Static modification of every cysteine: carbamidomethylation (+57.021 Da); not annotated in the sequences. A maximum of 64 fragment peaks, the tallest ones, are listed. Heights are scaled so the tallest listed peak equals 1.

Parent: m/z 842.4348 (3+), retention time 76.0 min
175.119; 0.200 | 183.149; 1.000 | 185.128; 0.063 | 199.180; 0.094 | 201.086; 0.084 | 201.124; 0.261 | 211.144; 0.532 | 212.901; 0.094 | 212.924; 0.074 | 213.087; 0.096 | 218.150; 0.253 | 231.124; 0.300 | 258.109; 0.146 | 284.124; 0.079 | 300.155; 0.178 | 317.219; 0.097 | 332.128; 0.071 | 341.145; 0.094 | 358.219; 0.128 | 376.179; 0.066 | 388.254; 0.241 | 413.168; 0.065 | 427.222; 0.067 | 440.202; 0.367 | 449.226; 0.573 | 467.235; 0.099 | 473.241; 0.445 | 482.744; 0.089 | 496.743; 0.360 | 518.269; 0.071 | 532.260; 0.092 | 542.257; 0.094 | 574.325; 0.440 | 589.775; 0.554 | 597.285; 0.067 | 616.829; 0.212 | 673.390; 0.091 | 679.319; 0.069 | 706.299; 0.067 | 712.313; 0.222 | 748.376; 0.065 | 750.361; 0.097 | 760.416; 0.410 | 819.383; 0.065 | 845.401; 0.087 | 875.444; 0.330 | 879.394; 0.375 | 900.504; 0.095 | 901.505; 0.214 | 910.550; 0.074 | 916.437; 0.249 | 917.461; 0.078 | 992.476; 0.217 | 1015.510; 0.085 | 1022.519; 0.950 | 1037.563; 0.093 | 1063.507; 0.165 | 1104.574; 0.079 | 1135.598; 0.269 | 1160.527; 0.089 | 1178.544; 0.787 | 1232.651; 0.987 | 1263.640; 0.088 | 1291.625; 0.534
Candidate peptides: unassigned
Precursor neutral mass: 2524.283 Da

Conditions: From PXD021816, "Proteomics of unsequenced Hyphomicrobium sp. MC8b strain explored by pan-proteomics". Sample from Hyphomicrobium sp. MC8b. The sample: strain: MC8b; material: cells; medium: mineral minimal medium; time: exponential phase; genome: PRJEB40967. The peptides result from digestion with trypsin. Acquired on Q Exactive HF.